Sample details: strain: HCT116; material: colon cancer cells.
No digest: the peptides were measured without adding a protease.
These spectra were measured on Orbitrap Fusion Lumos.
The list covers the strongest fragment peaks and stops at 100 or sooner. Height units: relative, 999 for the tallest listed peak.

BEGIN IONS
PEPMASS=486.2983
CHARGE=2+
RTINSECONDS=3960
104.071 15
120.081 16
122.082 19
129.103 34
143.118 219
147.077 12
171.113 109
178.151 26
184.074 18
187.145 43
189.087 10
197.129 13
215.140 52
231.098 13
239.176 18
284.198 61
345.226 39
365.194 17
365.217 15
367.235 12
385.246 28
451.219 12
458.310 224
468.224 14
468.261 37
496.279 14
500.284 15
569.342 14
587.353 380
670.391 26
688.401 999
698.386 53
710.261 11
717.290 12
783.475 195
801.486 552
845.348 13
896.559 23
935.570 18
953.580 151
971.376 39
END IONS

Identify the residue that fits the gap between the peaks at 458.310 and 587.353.
Observed 129.043, residue mass 129.043, matched to glutamate (E).

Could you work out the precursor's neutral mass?
970.582 Da, found by subtracting 1.00728 from the m/z and multiplying the difference by 2.

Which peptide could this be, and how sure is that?
  GLLTEIRAV	secure, 99%

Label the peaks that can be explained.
[(143.118, "a2"), (171.113, "b2"), (187.145, "int(LT-CO)"), (197.129, "int(LT-H2O)"), (215.140, "int(LT)"), (231.098, "int(TE)"), (284.198, "b3"), (345.226, "y3"), (367.235, "b4-H2O"), (385.246, "b4"), (458.310, "y4"), (496.279, "b5-H2O"), (500.284, "int(TEIR)"), (569.342, "y5-H2O"), (587.353, "y5"), (670.391, "y6-H2O"), (688.401, "y6"), (783.475, "b7"), (801.486, "y7"), (896.559, "y8-H2O")]